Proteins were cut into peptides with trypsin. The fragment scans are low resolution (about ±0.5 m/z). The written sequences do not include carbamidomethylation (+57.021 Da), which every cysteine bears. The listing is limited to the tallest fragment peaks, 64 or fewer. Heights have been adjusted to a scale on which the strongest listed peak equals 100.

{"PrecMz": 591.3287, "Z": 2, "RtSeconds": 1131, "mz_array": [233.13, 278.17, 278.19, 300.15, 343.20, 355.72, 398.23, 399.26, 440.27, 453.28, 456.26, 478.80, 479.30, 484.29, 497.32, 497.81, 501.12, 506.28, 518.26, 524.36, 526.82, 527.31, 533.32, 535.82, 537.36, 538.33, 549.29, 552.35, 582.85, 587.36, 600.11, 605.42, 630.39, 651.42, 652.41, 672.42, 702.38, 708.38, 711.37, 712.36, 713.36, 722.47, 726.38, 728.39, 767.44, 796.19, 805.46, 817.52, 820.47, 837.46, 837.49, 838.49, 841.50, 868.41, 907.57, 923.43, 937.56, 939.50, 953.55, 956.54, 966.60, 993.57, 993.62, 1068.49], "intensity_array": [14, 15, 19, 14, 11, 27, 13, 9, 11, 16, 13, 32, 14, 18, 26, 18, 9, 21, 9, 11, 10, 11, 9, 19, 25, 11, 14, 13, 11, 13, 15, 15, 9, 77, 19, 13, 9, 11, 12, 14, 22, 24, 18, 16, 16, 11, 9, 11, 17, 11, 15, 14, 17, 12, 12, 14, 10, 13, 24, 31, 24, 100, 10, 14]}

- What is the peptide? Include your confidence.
  IPQNVVADVGIG, firm, 99%

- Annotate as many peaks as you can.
  b4 = 453.28, a5 = 524.36, b5 = 552.35, y7 = 630.39, b6 = 651.42, b6 M+1 = 652.41, b7 = 722.47, b8-NH3 = 820.47, b8 = 837.49, y10-H2O = 953.55, b10 = 993.57, y11 = 1068.49

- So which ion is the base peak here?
  For m/z 993.57, the assignment is b10: the first 10 residues (IPQNVVADVG), charge 1+.

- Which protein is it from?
  Dolichyl-phosphate-mannose--protein mannosyltransferase 1 (PMT1, P33775), residues 319 to 330.